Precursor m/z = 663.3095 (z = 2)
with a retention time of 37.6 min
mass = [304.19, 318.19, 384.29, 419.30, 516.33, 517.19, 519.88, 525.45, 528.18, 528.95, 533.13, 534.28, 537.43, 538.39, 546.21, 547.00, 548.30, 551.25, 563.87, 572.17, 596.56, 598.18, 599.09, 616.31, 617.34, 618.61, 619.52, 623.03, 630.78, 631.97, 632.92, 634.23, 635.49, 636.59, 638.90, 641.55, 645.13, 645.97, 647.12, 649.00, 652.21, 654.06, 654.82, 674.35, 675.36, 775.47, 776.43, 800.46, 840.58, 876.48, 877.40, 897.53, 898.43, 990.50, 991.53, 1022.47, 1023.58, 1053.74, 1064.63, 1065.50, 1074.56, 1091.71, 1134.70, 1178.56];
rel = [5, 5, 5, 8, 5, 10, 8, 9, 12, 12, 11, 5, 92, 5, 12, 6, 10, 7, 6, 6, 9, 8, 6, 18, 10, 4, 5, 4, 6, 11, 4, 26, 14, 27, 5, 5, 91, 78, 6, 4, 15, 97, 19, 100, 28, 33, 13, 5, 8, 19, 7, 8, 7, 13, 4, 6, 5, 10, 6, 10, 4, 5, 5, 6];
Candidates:
- FSTNTTPSWER | 99%
Elemental formula: C58H84N16O20 | Mass error: -0.3 ppm | Bonds covered: 7 of 10 | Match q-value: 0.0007 | Taxon: Butyrivibrio fibrisolvens | Measured neutral mass: 1324.604 Da | Residues the ladder does not order: P7-W9, E10-R11
Peak identities: 304.19 is y2 | 674.35 is y5 | 775.47 is y6 | 876.48 is y7 | 990.50 is y8 | 546.21 is y9^2 | 1178.56 is y10 | 551.25 is b5 | 652.21 is b6 | 1022.47 is b9 | 1074.56 is y9-17 | 537.43 is y9-18^2 | 318.19 is b3-18 | 634.23 is b6-18 | 654.06 is parent-18^2 | 675.36 is y5 isotope | 776.43 is y6 isotope | 877.40 is y7 isotope | 991.53 is y8 isotope | 1023.58 is b9 isotope

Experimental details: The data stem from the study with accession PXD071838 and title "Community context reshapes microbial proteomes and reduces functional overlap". Proteins were proteolysed with trypsin. How were the ions fragmented? By CID. Fragment masses are of low resolution, good to about 0.5 m/z.